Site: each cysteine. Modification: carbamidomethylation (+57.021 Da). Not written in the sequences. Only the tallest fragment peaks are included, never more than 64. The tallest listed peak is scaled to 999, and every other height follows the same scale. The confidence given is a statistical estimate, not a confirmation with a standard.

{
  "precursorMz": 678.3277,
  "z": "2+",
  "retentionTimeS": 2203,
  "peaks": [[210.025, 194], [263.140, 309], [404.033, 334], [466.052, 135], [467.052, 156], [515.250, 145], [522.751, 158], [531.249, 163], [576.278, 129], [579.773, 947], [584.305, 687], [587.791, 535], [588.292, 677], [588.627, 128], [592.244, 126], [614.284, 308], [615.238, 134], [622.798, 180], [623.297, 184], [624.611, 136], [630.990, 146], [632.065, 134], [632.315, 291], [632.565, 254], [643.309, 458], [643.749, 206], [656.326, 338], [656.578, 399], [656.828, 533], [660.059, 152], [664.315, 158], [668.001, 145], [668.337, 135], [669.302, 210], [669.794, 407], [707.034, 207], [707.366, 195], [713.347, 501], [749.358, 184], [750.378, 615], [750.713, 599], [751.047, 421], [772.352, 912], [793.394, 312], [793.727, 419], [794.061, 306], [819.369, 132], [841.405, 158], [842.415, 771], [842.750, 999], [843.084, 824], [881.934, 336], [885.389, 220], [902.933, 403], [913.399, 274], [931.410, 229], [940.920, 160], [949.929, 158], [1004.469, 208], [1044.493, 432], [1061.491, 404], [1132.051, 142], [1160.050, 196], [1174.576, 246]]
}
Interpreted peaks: 515.25 (y4); 643.31 (y5 +Q); 772.35 (y6 +E); 584.31 (b5); 713.35 (b6 +E); 841.41 (b7 +Q); 1004.47 (b8 +Y); 1061.49 (b9 +G); 1174.58 (b10 +L)
Candidate sequences:
1. LQQDVEQYGLY (99%)
PTMs: none
Molecular formula: C61H90N14O21
Intensity explained: 18%
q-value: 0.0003
Precursor neutral mass: 1354.641 Da
Peptide ends: one end was not made by the enzyme

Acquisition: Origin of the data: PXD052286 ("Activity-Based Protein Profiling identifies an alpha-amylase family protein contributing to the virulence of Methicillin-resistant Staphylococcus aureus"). Sampled organism(s): Staphylococcus aureus. The sample: strain: USA300 JE2; material: cells; medium: tryptic soy agar with 100 mM MgCl2; time: 24 h growth; extract: streptavidin enrichment of probe-labelled proteins. Peptides were produced with trypsin as the protease. The peptide ions were fragmented by CID; the mass spectrometer was LTQ Orbitrap.